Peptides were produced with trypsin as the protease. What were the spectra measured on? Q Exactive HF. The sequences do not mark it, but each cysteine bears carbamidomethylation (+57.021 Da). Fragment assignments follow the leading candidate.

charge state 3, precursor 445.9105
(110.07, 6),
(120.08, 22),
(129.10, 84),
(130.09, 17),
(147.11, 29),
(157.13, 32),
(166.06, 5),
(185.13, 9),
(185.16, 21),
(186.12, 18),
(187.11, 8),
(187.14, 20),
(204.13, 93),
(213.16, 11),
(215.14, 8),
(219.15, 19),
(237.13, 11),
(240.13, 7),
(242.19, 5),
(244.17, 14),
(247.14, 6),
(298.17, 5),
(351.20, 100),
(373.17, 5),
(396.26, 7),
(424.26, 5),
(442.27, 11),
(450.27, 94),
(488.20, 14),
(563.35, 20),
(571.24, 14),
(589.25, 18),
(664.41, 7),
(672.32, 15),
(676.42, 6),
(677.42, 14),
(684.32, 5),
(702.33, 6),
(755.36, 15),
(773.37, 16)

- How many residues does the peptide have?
  Residue count: 12.

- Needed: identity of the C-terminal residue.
  That is lysine (K).

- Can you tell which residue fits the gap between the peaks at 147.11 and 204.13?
  Observed difference: 57.02. Matching residue: glycine (G). Residue mass: 57.02.

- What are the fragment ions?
  147.11 y1, 204.13 y2, 351.20 y3, 450.27 y4, 563.35 y5, 664.41 y6, 185.13 b2, 442.27 b4, 672.32 b6, 773.37 b7, 129.10 y1-H2O, 130.09 y1-NH3, 186.12 y2-H2O, 187.11 y2-NH3, 424.26 b4-H2O, 755.36 b7-H2O, 157.13 a2, 185.16 int. IV-CO, 187.14 int. TI-CO, 213.16 int. IV, 215.14 int. TI, 219.15 int. VF-CO, 242.19 int. LK, 247.14 int. VF, 373.17 int. KEN(deam), 488.20 int. KEN(deam)D, 120.08 imm(F)

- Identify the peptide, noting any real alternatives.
  ALKEN(deam)DTIVFGK
Posterior probability: 0.95